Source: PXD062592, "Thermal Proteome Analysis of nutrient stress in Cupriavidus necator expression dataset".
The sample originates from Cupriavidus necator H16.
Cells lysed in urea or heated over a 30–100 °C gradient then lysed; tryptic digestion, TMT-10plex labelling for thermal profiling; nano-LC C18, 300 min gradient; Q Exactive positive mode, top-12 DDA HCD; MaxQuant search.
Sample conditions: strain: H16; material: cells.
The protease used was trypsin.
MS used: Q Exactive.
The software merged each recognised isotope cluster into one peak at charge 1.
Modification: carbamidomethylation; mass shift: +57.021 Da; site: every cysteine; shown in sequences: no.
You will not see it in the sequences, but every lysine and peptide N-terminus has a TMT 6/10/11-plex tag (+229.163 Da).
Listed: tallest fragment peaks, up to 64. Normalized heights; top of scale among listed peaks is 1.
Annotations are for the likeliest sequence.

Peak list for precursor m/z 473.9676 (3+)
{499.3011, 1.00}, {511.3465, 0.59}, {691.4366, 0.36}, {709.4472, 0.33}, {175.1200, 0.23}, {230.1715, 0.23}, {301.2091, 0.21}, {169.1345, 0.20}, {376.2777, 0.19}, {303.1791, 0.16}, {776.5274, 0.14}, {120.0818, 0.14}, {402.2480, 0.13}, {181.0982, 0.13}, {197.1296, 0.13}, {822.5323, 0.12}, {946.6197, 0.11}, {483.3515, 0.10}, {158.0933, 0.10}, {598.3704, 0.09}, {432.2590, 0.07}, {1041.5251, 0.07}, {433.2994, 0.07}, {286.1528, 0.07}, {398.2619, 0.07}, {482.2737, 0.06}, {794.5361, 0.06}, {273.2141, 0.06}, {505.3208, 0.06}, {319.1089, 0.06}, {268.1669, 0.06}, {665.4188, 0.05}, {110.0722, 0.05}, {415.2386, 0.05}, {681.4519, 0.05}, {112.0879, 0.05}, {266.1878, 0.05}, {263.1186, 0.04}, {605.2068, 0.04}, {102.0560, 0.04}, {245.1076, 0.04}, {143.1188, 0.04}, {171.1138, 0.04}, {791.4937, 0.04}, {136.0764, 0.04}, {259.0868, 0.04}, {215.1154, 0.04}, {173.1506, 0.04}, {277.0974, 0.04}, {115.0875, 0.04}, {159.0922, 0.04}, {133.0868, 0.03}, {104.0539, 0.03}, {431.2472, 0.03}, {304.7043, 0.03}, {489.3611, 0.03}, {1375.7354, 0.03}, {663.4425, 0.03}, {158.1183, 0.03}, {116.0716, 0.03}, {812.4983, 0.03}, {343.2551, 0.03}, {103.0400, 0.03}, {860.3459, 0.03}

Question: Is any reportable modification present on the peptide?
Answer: No.

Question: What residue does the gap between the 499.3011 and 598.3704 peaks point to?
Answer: A gap of 99.0693 fits valine (V), residue mass 99.0684.

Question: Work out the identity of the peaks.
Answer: 175.1200 (y1), 303.1791 (y3), 402.2480 (y4), 499.3011 (y5), 598.3704 (y6), 812.4983 (y8), 301.2091 (b1), 398.2619 (b2), 511.3465 (b3), 709.4472 (b5), 822.5323 (b6), 158.0933 (y1-NH3), 215.1154 (y2-NH3), 286.1528 (y3-NH3), 482.2737 (y5-NH3), 691.4366 (b5-H2O), 273.2141 (a1), 483.3515 (a3), 681.4519 (a5), 794.5361 (a6), 143.1188 (internal-VA-CO), 169.1345 (internal-VP-CO), 171.1138 (internal-VA), 197.1296 (internal-VP), 268.1669 (internal-PVA), 112.0879 (immonium R-NH3), 230.1715 (tag ion)

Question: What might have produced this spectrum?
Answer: APLPTLVPVAGR
Estimated confidence: very high

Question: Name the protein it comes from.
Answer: 3-hydroxyacyl-CoA dehydrogenase/enoyl-CoA hydratase family protein (H16_A0461, Q0KEG0), residues 713 to 724.